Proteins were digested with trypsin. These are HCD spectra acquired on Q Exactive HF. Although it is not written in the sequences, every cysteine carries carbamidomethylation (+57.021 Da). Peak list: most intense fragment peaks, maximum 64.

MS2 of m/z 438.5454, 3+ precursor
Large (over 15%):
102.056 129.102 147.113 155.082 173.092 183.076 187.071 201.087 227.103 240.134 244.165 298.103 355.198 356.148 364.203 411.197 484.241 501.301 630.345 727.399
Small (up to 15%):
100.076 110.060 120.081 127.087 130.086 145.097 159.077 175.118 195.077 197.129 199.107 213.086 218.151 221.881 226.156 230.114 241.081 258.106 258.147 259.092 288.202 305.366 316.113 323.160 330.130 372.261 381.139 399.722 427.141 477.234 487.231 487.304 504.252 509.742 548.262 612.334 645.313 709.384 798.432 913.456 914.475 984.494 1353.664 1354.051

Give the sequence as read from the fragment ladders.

Precursor (3+) at m/z 438.5454: neutral mass 1312.614 Da.

In the y series, reading runs from the C-terminus and begins at water plus a proton (19.018):
y1 147.113: +128.095 = K
y2 244.165: +97.052 = P
y3 372.261: +128.096 = K
y4 501.301: +129.040 = E
y5 630.345: +129.044 = E
y6 727.399: +97.054 = P
y7 798.432: +71.033 = A
y8 913.456: +115.024 = D
y9 984.494: +71.038 = A
Step from the final y ion to the whole peptide (MH+): 329.13 = an open gap

b ladder (N-terminus first), start = proton (1.007):
b2 201.087: +200.080 = tentatively A + E, order unknown
b3 330.130: +129.043 = E

That gives {200.080}EADAPEEKPK; these steps do not settle the rest.

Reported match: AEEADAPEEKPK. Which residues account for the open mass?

200.080 = AE (calculated 200.080)
Calculated mass 1312.615 Da; observed 1312.614 Da.

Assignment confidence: 0.99
Fragment matches: a2 = 173.09; y6++ = 364.20; y6 = 727.40; y1-H2O = 129.10; b2 = 201.09; E immonium = 102.06; y2 = 244.17; int EAD-H2O = 298.10; y9-NH3++ = 484.24; y1 = 147.11; y4 = 501.30; int AD = 187.07; y6-H2O++ = 355.20; int PE = 227.10; y5 = 630.35; b2-H2O = 183.08; int EK-H2O = 240.13; y8 = 913.46; int EE-H2O = 241.08; int EAD = 316.11; y7 = 798.43; int AD-CO = 159.08; y3 = 372.26; y1-NH3 = 130.09; y2-H2O = 226.16; int EK = 258.15; y7++ = 399.72; int PE-CO = 199.11; int EE = 259.09; y5-H2O = 612.33; b3 = 330.13; y6-H2O = 709.38; y9 = 984.49